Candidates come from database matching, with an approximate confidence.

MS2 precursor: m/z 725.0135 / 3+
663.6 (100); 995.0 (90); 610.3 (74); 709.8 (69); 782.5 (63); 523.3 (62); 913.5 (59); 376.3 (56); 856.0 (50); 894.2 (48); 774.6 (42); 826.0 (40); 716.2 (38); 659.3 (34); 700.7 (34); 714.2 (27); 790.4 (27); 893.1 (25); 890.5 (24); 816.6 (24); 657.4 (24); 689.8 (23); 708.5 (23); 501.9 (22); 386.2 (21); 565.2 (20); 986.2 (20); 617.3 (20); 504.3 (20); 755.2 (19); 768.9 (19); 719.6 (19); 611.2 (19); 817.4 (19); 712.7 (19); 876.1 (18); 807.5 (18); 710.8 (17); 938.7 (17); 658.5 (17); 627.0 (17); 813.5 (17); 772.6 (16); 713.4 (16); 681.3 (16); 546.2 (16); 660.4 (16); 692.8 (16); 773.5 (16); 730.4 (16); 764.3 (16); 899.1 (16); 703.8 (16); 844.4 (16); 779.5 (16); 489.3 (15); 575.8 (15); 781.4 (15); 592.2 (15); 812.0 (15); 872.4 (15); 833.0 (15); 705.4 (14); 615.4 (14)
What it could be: {"ALYDYEGQEHDELSFK[TMT6plex]": "near certain, 99%"}
PTMs: a TMT 6/10/11-plex tag on K16; Elemental formula: C95[13C]4H142N21[15N]O33; Bonds covered: 10 of 15; Organism: Homo sapiens
Identified fragments: 663.6 (y14+++); 995.0 (y14++); 610.3 (y3); 709.8 (y10++); 782.5 (b13++); 523.3 (y2); 913.5 (y13++); 376.3 (y1); 856.0 (y12++); 774.6 (y11++); 826.0 (b14++); 617.3 (y8++); 755.2 (b6); 611.2 (y3 isotope); 681.3 (y9++); 705.4 (y4-H2O)

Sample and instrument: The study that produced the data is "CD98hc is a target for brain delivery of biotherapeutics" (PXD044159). The sample comes from Homo sapiens. Proteins were cut into peptides with trypsin. Run on Orbitrap Fusion, fragmented with CID. Fragments were measured at unit resolution, so match them within 0.5 m/z.